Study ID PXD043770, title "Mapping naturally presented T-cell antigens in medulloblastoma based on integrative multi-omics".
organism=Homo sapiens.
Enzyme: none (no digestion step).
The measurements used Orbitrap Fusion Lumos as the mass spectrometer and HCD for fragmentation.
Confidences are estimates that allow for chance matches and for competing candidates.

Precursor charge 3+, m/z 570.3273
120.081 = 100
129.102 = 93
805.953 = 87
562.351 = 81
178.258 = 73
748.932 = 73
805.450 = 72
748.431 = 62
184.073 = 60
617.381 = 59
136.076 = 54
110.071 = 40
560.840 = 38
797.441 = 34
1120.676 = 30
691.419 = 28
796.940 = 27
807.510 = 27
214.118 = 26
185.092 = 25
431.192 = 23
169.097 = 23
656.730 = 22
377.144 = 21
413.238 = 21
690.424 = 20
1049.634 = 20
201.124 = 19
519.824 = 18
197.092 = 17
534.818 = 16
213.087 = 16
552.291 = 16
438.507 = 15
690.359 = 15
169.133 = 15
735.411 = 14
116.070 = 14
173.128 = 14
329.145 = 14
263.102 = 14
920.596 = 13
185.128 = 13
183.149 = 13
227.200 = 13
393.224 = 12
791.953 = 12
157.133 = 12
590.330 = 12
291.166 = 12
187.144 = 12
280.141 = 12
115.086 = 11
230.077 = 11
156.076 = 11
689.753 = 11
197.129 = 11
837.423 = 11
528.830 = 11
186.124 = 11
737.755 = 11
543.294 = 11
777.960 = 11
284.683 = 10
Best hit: VNDFLAEIFKKIGSK, 99%
Modified residues: none
Formula: C80H129N19O22
Explained intensity: 49%
Cleavages seen: 9 of 14
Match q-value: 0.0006
Taxon: Homo sapiens
Measured neutral mass: 1707.960 Da
Order not fixed by the main ion series: F9-I12, G13-K15
Explained peaks:
  120.08 Imm-F
  129.10 y1-H2O
  805.95 y14²⁺ isotope
  748.93 y13²⁺ isotope
  805.45 y14²⁺
  748.43 y13²⁺
  617.38 y11²⁺
  560.84 y10²⁺
  797.44 y14-NH3²⁺ isotope
  1120.68 y10
  796.94 y14-NH3²⁺
  807.51 y7
  214.12 b2
  377.14 internal NDF
  1049.63 y9
  197.09 b2-NH3
  329.15 b3
  920.60 y8
  291.17 y3
  186.12 a2